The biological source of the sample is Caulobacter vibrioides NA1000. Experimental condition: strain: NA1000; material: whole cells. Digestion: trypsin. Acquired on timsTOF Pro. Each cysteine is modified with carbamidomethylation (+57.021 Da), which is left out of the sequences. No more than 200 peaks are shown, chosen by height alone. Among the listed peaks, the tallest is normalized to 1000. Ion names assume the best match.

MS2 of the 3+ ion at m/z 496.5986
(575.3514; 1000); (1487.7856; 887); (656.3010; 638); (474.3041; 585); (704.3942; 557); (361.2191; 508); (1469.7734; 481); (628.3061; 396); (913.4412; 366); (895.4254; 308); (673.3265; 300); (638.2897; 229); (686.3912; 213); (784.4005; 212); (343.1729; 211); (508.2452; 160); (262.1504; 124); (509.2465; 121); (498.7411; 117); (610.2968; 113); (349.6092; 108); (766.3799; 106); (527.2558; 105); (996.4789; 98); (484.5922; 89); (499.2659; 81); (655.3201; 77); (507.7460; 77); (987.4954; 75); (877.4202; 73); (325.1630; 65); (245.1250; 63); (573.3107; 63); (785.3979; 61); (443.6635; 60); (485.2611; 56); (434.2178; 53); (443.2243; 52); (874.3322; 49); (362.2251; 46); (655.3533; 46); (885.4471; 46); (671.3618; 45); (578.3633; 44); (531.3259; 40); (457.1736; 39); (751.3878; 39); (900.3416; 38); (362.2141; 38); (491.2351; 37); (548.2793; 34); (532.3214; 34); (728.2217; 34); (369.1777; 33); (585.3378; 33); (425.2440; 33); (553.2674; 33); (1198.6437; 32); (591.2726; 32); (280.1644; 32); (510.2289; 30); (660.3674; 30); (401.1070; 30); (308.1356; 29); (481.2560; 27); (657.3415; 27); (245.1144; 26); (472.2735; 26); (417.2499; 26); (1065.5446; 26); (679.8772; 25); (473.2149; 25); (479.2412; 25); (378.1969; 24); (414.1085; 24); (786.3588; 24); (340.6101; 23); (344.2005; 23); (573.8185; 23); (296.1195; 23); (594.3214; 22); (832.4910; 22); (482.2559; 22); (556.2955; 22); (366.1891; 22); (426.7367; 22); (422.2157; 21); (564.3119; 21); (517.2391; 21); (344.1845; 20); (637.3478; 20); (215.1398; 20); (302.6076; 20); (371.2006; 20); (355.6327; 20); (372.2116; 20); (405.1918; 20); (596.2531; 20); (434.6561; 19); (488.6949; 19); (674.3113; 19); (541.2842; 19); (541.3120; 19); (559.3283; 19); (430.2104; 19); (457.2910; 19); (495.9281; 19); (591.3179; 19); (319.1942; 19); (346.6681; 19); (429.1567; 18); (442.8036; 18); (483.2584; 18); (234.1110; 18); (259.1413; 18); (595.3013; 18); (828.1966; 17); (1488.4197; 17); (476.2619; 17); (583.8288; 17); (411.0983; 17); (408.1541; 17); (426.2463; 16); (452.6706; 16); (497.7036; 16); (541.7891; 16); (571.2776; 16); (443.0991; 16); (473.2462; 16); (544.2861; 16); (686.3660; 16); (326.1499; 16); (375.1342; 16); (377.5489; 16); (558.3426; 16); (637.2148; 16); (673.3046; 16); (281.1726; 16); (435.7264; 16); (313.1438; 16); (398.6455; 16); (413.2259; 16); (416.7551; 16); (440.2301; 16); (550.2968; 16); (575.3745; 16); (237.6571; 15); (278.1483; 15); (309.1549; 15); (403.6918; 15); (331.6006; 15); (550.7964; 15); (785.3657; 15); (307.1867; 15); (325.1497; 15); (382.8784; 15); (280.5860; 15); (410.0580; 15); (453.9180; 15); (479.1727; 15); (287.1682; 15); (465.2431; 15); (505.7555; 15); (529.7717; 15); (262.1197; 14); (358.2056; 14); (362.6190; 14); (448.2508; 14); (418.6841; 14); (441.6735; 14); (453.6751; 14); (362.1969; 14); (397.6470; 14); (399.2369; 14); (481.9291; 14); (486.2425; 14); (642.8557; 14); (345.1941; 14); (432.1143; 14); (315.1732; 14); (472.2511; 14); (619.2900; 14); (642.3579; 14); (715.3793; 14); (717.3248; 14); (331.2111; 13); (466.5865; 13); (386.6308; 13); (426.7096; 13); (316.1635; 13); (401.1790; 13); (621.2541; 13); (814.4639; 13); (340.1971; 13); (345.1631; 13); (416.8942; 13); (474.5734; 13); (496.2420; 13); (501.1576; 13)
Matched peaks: y2 +SR = 262.1504; y3 +V = 361.2191; y4 +L = 474.3041; y4++ = 237.6571; y5 +T = 575.3514; y6 +E = 704.3942; y7 +K = 832.4910; y10++ +PSE = 573.3107; y12++ +GR = 679.8772; b3 +EGR = 343.1729; b4 +P = 440.2301; b5 +S = 527.2558; b6 +E = 656.3010; b7 +K = 784.4005; b8 +E = 913.4412; b9++ +T = 507.7460; b12++ +LVS = 657.3415; y2-NH3 = 245.1250; y6-H2O = 686.3912; y6-NH3++ = 344.1845; y10-H2O++ = 564.3119; y11-H2O++ = 642.3579; y11-NH3++ = 642.8557; y12-NH3++ = 671.3618; b3-H2O = 325.1630; b3-NH3 = 326.1499; b4-H2O = 422.2157; b5-NH3 = 510.2289; b6-H2O = 638.2897; b7-H2O = 766.3799; b8-H2O = 895.4254; b9-H2O = 996.4789; b9-H2O++ = 498.7411; a3 = 315.1732; a5 = 499.2659; a6 = 628.3061; a8 = 885.4471; parent = 1487.7856; TL internal = 215.1398; KETL internal = 472.2735; y3 13C = 362.2251; b7 13C = 785.3979
Interpretation: EGRPSEKETLVSR
Match probability: 99%
Mods: none
Theoretical neutral mass: 1486.7740 Da
Stretches of unproven order: G2-R3